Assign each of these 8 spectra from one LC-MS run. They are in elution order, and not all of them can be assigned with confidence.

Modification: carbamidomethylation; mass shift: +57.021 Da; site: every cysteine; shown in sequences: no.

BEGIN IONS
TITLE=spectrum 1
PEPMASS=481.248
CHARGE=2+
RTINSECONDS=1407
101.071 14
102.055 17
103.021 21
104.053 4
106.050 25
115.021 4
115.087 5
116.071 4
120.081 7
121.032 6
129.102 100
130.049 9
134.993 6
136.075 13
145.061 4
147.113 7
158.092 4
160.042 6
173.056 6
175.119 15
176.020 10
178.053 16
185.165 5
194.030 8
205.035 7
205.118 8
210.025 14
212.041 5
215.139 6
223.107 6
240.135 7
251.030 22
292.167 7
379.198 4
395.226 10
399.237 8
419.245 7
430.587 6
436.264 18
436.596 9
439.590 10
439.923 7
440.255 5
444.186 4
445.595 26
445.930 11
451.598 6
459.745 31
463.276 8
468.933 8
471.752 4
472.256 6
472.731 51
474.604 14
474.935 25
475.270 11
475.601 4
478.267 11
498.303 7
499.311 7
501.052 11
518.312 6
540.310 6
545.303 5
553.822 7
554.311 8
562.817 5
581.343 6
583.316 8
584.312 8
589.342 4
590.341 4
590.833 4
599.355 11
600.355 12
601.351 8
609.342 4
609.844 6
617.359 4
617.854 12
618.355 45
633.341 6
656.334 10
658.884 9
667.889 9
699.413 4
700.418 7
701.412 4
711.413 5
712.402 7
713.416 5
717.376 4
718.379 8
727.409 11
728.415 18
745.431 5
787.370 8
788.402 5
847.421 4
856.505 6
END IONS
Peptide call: no reliable match

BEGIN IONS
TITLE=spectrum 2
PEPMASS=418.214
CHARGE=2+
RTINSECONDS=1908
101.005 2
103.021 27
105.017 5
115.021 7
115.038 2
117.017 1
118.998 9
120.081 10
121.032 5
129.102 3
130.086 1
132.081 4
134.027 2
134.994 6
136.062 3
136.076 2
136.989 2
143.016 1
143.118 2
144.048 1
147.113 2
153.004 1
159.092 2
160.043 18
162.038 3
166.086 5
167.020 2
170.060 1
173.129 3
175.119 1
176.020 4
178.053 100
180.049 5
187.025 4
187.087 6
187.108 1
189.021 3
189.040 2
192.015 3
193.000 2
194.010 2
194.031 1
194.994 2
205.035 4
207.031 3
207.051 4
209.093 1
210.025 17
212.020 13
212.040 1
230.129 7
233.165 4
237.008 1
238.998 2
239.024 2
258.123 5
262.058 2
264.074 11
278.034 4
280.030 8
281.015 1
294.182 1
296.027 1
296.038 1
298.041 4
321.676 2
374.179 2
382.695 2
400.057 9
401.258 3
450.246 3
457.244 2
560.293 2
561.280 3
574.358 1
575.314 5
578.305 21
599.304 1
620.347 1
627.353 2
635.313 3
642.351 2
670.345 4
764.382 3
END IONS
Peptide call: AWQRGAF
Confidence: moderate
Marked peaks:
y1: 166.086
y4: 450.246
y5: 578.305
y6: 764.382
y6^2: 382.695
b2: 258.123
b5: 599.304
b6: 670.345
y5-NH3: 561.280
y6-NH3^2: 374.179
a2: 230.129
a6: 642.351
imm F: 120.081
imm W: 159.092

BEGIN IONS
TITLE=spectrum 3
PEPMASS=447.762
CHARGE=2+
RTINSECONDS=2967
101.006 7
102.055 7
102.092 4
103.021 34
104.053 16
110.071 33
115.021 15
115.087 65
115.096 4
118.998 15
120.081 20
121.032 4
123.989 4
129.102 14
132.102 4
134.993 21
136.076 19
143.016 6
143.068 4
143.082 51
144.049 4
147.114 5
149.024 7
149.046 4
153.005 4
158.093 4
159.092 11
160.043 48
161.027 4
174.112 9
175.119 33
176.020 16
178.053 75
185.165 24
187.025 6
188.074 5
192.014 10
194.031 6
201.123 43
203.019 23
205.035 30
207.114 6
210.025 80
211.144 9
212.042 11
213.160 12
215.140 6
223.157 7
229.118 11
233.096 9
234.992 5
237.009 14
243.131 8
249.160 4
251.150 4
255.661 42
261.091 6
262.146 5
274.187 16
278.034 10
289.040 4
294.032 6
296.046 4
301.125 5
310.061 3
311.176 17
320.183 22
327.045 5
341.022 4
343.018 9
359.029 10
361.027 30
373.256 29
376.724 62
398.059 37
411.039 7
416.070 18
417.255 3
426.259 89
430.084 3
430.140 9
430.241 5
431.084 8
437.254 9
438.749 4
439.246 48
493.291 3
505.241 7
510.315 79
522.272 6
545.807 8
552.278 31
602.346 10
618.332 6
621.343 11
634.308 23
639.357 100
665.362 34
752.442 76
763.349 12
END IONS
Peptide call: [Carbamyl]-VLEHVVR
Confidence: high
Marked peaks:
y1: 175.119
y2: 274.187
y3: 373.256
y4: 510.315
y4^2: 255.661
y5: 639.357
y5^2: 320.183
y6: 752.442
y6^2: 376.724
b1: 143.082
b4: 522.272
y1-NH3: 158.093
y4-NH3: 493.291
a1: 115.087
precursor-NH3^2: 439.246
imm E: 102.055
imm H: 110.071

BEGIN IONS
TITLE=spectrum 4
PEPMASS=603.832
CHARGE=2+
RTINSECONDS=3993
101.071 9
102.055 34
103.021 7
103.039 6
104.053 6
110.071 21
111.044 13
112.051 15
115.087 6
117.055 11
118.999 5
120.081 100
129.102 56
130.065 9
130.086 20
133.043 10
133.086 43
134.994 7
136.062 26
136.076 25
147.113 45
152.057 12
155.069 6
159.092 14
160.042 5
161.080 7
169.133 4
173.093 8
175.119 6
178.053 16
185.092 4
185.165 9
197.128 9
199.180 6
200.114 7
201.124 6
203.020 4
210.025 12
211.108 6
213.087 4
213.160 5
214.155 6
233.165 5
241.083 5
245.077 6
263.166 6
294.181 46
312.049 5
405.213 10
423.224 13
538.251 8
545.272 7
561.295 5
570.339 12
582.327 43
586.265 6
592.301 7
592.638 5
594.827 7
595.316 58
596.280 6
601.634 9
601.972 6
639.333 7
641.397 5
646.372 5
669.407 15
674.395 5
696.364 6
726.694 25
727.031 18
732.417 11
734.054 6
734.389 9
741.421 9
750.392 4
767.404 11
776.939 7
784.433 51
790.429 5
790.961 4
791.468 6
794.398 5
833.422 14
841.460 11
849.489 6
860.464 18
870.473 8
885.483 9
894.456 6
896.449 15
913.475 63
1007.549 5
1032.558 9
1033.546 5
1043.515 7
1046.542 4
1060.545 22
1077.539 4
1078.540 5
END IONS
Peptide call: [Carbamyl]-RLGSLVDEFK
Confidence: high
Marked peaks:
y1: 147.113
y2: 294.181
y3: 423.224
y4: 538.251
y8: 894.456
y9: 1007.549
b1: 200.114
b5: 570.339
b6: 669.407
b7: 784.433
b8: 913.475
b9: 1060.545
y1-H2O: 129.102
y1-NH3: 130.086
y3-H2O: 405.213
b7-NH3: 767.404
b8-NH3: 896.449
b9-NH3: 1043.515
a8: 885.483
precursor-H2O^2: 594.827
precursor-NH3^2: 595.316
imm E: 102.055
imm F: 120.081

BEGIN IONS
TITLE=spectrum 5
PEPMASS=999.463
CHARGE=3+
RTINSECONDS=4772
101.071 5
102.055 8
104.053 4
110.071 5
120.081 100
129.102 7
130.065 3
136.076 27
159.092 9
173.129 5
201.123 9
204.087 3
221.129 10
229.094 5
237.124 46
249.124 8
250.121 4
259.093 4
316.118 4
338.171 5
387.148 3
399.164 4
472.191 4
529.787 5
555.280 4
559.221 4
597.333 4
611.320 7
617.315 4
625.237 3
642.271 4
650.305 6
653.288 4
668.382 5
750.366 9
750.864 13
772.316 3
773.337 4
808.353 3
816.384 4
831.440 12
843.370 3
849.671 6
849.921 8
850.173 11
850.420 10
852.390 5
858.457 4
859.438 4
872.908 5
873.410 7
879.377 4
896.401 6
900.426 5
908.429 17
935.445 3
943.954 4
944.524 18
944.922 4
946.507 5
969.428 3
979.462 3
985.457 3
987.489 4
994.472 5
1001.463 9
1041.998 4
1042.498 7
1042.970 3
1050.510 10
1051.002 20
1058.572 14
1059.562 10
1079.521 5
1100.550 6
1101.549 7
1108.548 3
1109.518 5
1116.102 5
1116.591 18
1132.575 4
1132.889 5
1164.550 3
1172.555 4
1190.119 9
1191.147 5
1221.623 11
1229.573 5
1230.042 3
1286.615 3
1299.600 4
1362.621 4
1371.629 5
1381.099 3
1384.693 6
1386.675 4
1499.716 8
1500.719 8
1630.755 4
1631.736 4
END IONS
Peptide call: ISPDRVYINYYDMNAAN[Deamidated]VGWNNSTFA
Confidence: high
Marked peaks:
y2: 237.124
y3: 338.171
y6: 653.288
y8: 896.401
b2: 201.123
b6: 668.382
b7: 831.440
b8: 944.524
b9: 1058.572
b9^2: 529.787
b10: 1221.623
b10^2: 611.320
b11: 1384.693
b12: 1499.716
b12^2: 750.366
b13: 1630.755
b14^2: 872.908
b15^2: 908.429
b16^2: 943.954
b17^2: 1001.463
b18^2: 1051.002
b19^2: 1079.521
b20^2: 1172.555
b21^2: 1229.573
y8-NH3: 879.377
b16-NH3^2: 935.445
b18-H2O^2: 1041.998
b18-NH3^2: 1042.498
b24-H2O^2: 1371.629
a2: 173.129
int TF-CO: 221.129
int NN: 229.094
int TF: 249.124
imm M: 104.053
imm F: 120.081
imm Y: 136.076
imm W: 159.092
b12^2 13C: 750.864
b14^2 13C: 873.410
b12 13C: 1500.719

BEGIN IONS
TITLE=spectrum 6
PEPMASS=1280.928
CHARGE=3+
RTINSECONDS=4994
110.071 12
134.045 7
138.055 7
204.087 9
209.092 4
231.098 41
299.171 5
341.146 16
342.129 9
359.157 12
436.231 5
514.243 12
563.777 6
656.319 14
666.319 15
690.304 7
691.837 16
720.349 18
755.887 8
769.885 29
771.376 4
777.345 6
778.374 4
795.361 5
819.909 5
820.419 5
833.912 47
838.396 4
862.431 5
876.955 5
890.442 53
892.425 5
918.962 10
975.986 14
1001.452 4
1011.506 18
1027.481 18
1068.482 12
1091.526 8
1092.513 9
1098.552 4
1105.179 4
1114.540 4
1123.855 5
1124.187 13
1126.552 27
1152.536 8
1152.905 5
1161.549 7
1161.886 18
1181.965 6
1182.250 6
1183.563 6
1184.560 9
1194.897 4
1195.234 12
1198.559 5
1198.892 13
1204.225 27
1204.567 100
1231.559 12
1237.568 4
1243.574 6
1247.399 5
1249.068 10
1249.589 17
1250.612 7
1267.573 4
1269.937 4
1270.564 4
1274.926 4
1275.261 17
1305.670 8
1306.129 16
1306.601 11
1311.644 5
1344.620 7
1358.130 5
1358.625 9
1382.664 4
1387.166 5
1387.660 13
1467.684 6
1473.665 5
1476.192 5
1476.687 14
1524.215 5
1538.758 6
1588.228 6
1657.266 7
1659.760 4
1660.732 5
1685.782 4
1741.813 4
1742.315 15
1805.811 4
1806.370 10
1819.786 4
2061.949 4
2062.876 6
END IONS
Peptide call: MRECISIHVGQAGVQIGNACWELYCLEHGIQPD
Confidence: very high
Marked peaks:
y1: 134.045
y2: 231.098
y3: 359.157
y6: 666.319
y7: 795.361
y9: 1068.482
y10: 1231.559
y11: 1344.620
y12: 1473.665
y13: 1659.760
y14: 1819.786
y24^2: 1358.130
y26^2: 1476.192
b5: 690.304
b6: 777.345
b8: 1027.481
b8^2: 514.243
b9: 1126.552
b9^2: 563.777
b10: 1183.563
b11: 1311.644
b11^2: 656.319
b12: 1382.664
b12^2: 691.837
b13^2: 720.349
b14: 1538.758
b14^2: 769.885
b15^2: 833.912
b16^2: 890.442
b17^2: 918.962
b18^2: 975.986
b19^2: 1011.506
b20^2: 1091.526
b21^2: 1184.560
b22^2: 1249.068
b24^2: 1387.166
b27^2: 1588.228
b30^2: 1741.813
y3-H2O: 341.146
y3-NH3: 342.129
y26-NH3^2: 1467.684
y27-NH3^2: 1524.215
a9: 1098.552
precursor-H2O^3: 1274.926
precursor-NH3^3: 1275.261
int QIG: 299.171
int HGIQ: 436.231
imm H: 110.071
y24^2 13C: 1358.625
b24^2 13C: 1387.660
y26^2 13C: 1476.687
b30^2 13C: 1742.315

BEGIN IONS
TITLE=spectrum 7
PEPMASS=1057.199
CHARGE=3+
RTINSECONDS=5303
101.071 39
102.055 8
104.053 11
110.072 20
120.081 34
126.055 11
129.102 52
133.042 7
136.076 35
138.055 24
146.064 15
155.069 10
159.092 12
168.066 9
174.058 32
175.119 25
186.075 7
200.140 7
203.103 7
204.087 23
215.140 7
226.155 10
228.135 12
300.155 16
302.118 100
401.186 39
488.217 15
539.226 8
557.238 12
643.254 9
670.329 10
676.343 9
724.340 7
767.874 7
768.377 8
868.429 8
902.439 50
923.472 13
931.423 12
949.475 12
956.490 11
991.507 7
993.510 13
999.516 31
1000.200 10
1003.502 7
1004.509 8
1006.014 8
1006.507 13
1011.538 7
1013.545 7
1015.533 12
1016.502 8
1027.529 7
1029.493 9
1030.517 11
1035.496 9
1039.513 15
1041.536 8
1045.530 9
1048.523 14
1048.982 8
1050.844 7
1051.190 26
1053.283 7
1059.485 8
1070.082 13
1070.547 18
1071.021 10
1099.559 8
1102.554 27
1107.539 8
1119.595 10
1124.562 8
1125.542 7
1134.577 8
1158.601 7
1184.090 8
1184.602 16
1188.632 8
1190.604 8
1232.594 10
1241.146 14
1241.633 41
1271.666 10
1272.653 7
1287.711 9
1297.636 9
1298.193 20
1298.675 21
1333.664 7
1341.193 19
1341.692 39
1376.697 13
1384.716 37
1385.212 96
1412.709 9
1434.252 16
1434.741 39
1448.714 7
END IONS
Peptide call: [Carbamyl]-MQVSSLNEVKIYSLSCGKSLPEWLSDR
Confidence: low
Marked peaks:
y1: 175.119
y5: 676.343
y7: 902.439
y8: 1015.533
y9: 1102.554
y12^2: 724.340
y13^2: 767.874
y16^2: 949.475
y17^2: 1006.014
y19^2: 1119.595
y20^2: 1184.090
y21^2: 1241.146
y23^2: 1341.193
y24^2: 1384.716
y24^3: 923.472
y25^2: 1434.252
b11: 1272.653
b20^2: 1134.577
y21-NH3^2: 1232.594
precursor-H2O^3: 1051.190
imm Q: 101.071
imm E: 102.055
imm M: 104.053
imm C(cam): 133.042
imm Y: 136.076
imm W: 159.092
y13^2 13C: 768.377
y17^2 13C: 1006.507
y20^2 13C: 1184.602
y23^2 13C: 1341.692
y24^2 13C: 1385.212
y25^2 13C: 1434.741

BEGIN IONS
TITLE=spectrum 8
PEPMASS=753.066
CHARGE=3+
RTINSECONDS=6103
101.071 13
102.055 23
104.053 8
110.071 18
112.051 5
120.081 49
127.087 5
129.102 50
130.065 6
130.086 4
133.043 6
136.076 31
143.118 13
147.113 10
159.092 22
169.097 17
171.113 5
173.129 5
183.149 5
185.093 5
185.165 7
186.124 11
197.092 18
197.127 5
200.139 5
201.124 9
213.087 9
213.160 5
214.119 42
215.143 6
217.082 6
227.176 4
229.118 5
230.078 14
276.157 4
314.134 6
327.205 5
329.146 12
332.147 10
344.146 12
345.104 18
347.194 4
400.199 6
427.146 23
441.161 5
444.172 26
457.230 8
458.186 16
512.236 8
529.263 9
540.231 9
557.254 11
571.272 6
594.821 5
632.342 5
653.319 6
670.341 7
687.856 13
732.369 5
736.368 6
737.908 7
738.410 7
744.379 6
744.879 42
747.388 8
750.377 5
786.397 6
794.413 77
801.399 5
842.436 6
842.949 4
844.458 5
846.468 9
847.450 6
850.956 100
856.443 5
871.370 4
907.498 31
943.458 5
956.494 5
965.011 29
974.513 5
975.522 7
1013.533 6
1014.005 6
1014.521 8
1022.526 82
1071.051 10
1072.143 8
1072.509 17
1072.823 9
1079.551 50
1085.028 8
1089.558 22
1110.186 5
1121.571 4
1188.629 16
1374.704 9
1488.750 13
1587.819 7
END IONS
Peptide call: VNDDIIVNWVN[Deamidated]ETLREAKK
Confidence: moderate
Marked peaks:
y1: 147.113
y10: 1188.629
y10^2: 594.821
y11: 1374.704
y11^2: 687.856
y12: 1488.750
y12^2: 744.879
y13: 1587.819
y13^2: 794.413
y14^2: 850.956
y15^2: 907.498
y16^2: 965.011
y17^2: 1022.526
y18^2: 1079.551
b2: 214.119
b3: 329.146
b4: 444.172
b5: 557.254
b6: 670.341
b16^2: 956.494
y1-H2O: 129.102
y1-NH3: 130.086
y12-NH3^2: 736.368
y14-NH3^2: 842.436
y17-H2O^2: 1013.533
y17-NH3^2: 1014.005
y18-NH3^2: 1071.051
b2-NH3: 197.092
b4-NH3: 427.146
b5-NH3: 540.231
b6-NH3: 653.319
a2: 186.124
precursor-NH3^3: 747.388
int IV-CO: 185.165
int AK: 200.139
int DI-CO: 201.124
int IV: 213.160
int DI: 229.118
int ND: 230.078
int DDI: 344.146
int NDD: 345.104
int VNW: 400.199
int DDII: 457.230
int NDDI: 458.186
imm E: 102.055
imm W: 159.092

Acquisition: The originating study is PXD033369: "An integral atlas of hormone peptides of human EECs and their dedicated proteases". Species sampled: Homo sapiens. Experimental condition: genotype: CPE knockout. The protease used was trypsin. Recorded on Orbitrap Exploris 480.